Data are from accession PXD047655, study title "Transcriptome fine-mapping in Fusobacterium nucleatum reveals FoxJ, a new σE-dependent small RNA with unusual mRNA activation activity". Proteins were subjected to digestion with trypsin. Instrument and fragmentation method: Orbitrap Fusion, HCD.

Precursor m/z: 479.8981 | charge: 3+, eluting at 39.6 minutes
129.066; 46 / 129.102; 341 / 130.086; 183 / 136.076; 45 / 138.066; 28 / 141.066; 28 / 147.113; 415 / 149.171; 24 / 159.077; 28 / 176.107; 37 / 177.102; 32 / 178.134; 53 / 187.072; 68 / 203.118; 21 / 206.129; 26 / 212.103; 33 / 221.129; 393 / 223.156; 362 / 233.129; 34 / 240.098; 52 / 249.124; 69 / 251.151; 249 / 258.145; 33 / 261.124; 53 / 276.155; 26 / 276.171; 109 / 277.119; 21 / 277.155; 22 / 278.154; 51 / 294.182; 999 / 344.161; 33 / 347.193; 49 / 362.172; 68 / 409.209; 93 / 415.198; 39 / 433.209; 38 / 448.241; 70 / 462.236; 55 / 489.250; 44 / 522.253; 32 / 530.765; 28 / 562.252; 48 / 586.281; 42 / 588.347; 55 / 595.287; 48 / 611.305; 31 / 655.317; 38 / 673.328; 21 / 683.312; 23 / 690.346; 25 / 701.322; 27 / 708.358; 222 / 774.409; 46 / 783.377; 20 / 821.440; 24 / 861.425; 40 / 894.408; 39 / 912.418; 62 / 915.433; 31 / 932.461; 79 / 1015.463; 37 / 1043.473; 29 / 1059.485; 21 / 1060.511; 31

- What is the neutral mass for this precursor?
  With 1.00728 as the proton mass, (m/z − 1.00728) × 3 = 1436.672 Da.

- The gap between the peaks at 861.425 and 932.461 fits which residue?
  It works out to 71.036, which fits alanine (A) (residue mass 71.037).

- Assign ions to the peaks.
  y1 (147.113) | y2 (278.154) | y4 (489.250) | y7 (861.425) | y8 (932.461) | y9^2 (530.765) | y10^2 (595.287) | b2 (249.124) | y1-H2O (129.102) | y1-NH3 (130.086) | y2-NH3 (261.124) | y8-NH3 (915.433) | y9-NH3^2 (522.253) | y10-H2O^2 (586.281) | a2 (221.129)

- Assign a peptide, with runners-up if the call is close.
  TFEQASREPNMK (0.99)